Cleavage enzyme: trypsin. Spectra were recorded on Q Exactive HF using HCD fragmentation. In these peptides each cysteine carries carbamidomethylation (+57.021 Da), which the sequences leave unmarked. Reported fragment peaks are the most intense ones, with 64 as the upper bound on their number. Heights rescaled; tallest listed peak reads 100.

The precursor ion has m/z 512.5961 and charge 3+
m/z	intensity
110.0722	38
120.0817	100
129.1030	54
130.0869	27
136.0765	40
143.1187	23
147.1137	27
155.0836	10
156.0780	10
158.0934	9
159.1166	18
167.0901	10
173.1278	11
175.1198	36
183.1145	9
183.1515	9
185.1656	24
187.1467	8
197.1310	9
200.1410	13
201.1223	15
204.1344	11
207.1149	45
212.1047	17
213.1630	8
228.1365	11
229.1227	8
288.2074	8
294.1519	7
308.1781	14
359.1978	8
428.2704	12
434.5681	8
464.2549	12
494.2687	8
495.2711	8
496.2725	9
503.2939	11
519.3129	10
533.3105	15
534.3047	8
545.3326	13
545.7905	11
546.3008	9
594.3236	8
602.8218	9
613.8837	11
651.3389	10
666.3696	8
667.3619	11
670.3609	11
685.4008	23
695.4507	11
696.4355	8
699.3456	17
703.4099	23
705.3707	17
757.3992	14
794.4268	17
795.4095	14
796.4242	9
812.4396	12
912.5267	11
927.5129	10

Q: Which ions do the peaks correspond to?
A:
175.12 y1
533.31 y5
670.36 y6
757.40 y7
927.51 y9
464.25 y9 2+
545.79 y10 2+
602.82 y11 2+
651.34 y12 2+
158.09 y1-NH3
207.11 a2
359.20 int. GLTS
110.07 immonium H
120.08 immonium F
136.08 immonium Y

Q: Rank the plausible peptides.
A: SFPNYGLSHGLTSR [very high]

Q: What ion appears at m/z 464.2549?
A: The peak at m/z 464.2549 is the ion y9 2+, which here means the last 9 residues (GLSHGLTSR), charge 2+.

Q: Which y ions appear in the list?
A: y1, y5, y6, y7, y9, y10, y11 and y12.